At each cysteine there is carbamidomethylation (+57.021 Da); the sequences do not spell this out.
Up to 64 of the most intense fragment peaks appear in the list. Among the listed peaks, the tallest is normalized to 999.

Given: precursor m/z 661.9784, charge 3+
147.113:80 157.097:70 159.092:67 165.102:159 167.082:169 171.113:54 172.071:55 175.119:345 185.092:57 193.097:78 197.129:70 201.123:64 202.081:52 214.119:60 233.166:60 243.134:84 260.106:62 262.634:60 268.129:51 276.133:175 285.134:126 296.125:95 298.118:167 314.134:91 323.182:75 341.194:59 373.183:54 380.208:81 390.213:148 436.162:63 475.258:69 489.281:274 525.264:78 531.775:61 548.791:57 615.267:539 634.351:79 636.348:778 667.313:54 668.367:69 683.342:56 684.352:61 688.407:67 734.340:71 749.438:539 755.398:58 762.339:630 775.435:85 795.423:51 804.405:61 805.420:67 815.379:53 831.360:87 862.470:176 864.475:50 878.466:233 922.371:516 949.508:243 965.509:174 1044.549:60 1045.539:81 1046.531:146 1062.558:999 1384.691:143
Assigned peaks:
175.119,y1
390.213,y3
489.281,y4
636.348,y5
749.438,y6
878.466,y7
965.509,y8
1062.558,y9
531.775,y9++
285.134,b2
615.267,b5
762.339,b6
922.371,b7
373.183,y3-NH3
1044.549,y9-H2O
1045.539,y9-NH3
380.208,b3-H2O
734.340,a6
157.097,internal PS-CO
167.082,internal PS-H2O
185.092,internal PS
214.119,internal VN
243.134,internal EL
296.125,internal PSE-H2O
314.134,internal PSE
Peptide matches: {"HFLCGFCPSELFVNTR": 0.99}
Mods: only the fixed ones | Elemental formula: C89H130N24O24S2 | Calculated mass: 1982.9131 Da | Mass error: +0.1 ppm | Share of listed intensity explained: 66% | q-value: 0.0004 | Protein match: Luc7-like protein 3 (NEMVEDRAFT_v1g137810, A7SYE8) | Neutral mass: 1982.913 Da | Order not shown by the fragments: H1-F2, L3-G5, N14-T15

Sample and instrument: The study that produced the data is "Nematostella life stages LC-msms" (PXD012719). The sample material stems from Nematostella vectensis. The digestion used trypsin. The experiment used Q Exactive as its mass spectrometer. The peak lists were processed by MaxQuant, which moves fragments of known charge to their 1+ m/z.